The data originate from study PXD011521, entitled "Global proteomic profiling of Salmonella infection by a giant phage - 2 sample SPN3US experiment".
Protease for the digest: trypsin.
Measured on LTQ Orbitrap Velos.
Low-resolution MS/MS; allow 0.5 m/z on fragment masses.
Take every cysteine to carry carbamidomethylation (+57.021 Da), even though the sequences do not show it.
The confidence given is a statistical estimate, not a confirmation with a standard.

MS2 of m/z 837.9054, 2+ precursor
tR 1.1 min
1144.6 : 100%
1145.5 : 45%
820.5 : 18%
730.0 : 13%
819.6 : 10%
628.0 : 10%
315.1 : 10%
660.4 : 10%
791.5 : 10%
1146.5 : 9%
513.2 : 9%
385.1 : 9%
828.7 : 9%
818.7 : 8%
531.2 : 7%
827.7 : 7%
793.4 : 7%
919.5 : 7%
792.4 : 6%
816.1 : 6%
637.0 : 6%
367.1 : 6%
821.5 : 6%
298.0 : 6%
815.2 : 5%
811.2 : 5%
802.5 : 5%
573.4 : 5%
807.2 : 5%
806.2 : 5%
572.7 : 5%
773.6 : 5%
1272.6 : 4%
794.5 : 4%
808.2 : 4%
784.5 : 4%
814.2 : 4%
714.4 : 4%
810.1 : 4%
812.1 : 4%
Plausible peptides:
* ESWQPQQMSELALK	very high
Mass error: -7.2 ppm | Matched intensity: 62% | Bond coverage: 7 of 13 | Precursor neutral mass: 1673.796 Da | Order not fixed by the main ion series: E1-S2, P5-Q6, E10-K14
Annotated peaks:
573.4,y5
660.4,y6 +S
791.5,y7 +M
919.5,y8 +Q
1144.6,y10 +PQ
1272.6,y11 +Q
637.0,y11++
730.0,y12++ +W
531.2,b4
628.0,y11-H2O++
385.1,b3-H2O
513.2,b4-H2O
828.7,p-H2O++
792.4,y7 isotope
1145.5,y10 isotope